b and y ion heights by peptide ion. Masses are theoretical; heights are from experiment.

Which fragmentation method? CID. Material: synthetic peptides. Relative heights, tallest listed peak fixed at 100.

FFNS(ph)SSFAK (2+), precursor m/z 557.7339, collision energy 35
218.150	1	y2
226.629	1	y4²⁺
270.145	3	y5²⁺
295.144	38	b2
365.218	4	y3
409.187	9	b3
410.665	4	y7²⁺
452.250	1	y4
484.200	7	y8²⁺
539.282	26	y5
706.281	22	y6
750.249	1	b6
820.324	100	y7
967.392	7	y8
968.355	4	b8

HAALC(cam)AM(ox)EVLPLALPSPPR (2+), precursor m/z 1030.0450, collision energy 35
369.224	5	y3
393.224	5	b4
456.257	4	y4
553.255	57	b5
556.765	2	b10²⁺
580.364	2	y11²⁺
605.291	4	b11²⁺
624.292	9	b6
644.885	2	y12²⁺
661.833	7	b12²⁺
666.393	17	y6
697.352	2	b13²⁺
718.403	2	y13²⁺
737.430	11	y7
753.894	5	b14²⁺
771.328	13	b7
802.420	4	b15²⁺
833.936	4	y15²⁺
845.936	5	b16²⁺
850.515	8	y8
890.478	4	y16²⁺
894.463	5	b17²⁺
900.370	12	b8
925.997	5	y17²⁺
942.989	3	b18²⁺
947.567	100	y9
961.516	4	y18²⁺
999.439	50	b9
1060.651	42	y10
1112.523	54	b10
1159.720	15	y11
1209.575	3	b11
1288.762	12	y12
1322.660	6	b12
1393.697	16	b13
1435.798	7	y13
1506.781	38	b14
1603.833	7	b15
1666.865	17	y15
1690.865	4	b16
1779.950	13	y16
1787.918	2	b17
1850.987	6	y17
1884.971	1	b18

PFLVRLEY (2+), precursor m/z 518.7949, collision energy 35
182.081	7	y1
245.128	42	b2
307.195	2	b5²⁺
358.213	18	b3
363.737	2	b6²⁺
424.208	2	y3
428.258	41	b7²⁺
457.281	4	b4
580.309	17	y4
613.382	7	b5
679.377	43	y5
726.466	6	b6
792.461	100	y6
855.509	16	b7
939.530	20	y7

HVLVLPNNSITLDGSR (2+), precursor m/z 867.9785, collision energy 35
319.172	5	y3
350.219	8	b3
434.199	2	y4
449.287	18	b4
544.317	2	b10²⁺
547.283	2	y5
562.371	34	b5
587.297	2	y11²⁺
643.839	2	y12²⁺
648.331	5	y6
659.424	4	b6
737.407	2	b14²⁺
761.415	3	y7
780.923	1	b15²⁺
799.449	4	y15²⁺
848.447	5	y8
887.510	1	b8
962.490	1	y9
1076.533	5	y10
1087.626	3	b10
1173.586	100	y11
1188.674	3	b11
1286.670	30	y12
1301.758	3	b12
1385.738	14	y13
1416.785	6	b13
1498.822	28	y14

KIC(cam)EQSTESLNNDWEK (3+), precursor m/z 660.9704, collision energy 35
276.155	4	y2
330.163	1	b5²⁺
373.679	2	b6²⁺
402.217	3	b3
403.177	6	y6²⁺
424.203	4	b7²⁺
459.719	10	y7²⁺
462.235	10	y3
488.724	13	b8²⁺
503.235	17	y8²⁺
531.260	7	b4
532.240	23	b9²⁺
567.757	6	y9²⁺
577.262	14	y4
588.782	34	b10²⁺
618.281	3	y10²⁺
645.803	25	b11²⁺
691.305	23	y5
702.825	12	b12²⁺
725.826	5	y12²⁺
746.350	7	b6
760.338	11	b13²⁺
790.347	5	y13²⁺
805.348	100	y6
847.398	7	b7
853.378	13	b14²⁺
870.362	2	y14²⁺
918.432	63	y7
926.905	1	y15²⁺
976.440	12	b8
1005.464	16	y8
1063.472	10	b9
1134.506	5	y9
1176.557	3	b10

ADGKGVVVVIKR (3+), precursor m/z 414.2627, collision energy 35
175.119	23	y1
186.598	6	b4²⁺
187.071	13	b2
208.653	10	y3²⁺
258.187	42	y4²⁺
303.214	29	y2
307.721	45	y5²⁺
314.177	6	b7²⁺
357.255	23	y6²⁺
363.711	10	b8²⁺
372.188	13	b4
406.789	10	y7²⁺
416.298	10	y3
429.209	6	b5
435.300	77	y8²⁺
469.787	3	b10²⁺
499.348	29	y9²⁺
515.366	100	y4
528.278	64	b6
533.835	6	b11²⁺
585.372	26	y11²⁺
614.435	29	y5
627.346	55	b7
713.503	3	y6
726.414	29	b8
825.483	6	b9

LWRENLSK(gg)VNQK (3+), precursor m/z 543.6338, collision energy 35
275.171	5	y2
300.171	9	b2
350.182	7	b5²⁺
365.714	15	y5²⁺
389.214	46	y3
406.724	16	b6²⁺
409.230	46	y6²⁺
450.240	12	b7²⁺
456.272	13	b3
465.772	15	y7²⁺
488.283	100	y4
522.793	11	y8²⁺
571.309	34	b8²⁺
585.314	15	b4
587.315	4	y9²⁺
620.844	21	b9²⁺
665.365	78	y10²⁺
677.865	17	b10²⁺
699.357	35	b5
730.421	51	y5
741.894	16	b11²⁺
758.405	61	y11²⁺
812.441	44	b6
817.453	49	y6
899.473	20	b7
930.537	1	y7

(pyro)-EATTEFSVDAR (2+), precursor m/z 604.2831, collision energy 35
175.119	6	y1
246.156	14	y2
284.124	2	b3
361.183	62	y3
385.172	6	b4
412.201	6	y7²⁺
460.251	21	y4
462.725	5	y8²⁺
513.249	10	y9²⁺
514.214	40	b5
547.283	66	y5
548.767	12	y10²⁺
661.283	40	b6
694.352	100	y6
748.315	15	b7
823.394	13	y7
847.383	18	b8
924.442	3	y8
962.410	6	b9
1033.447	8	b10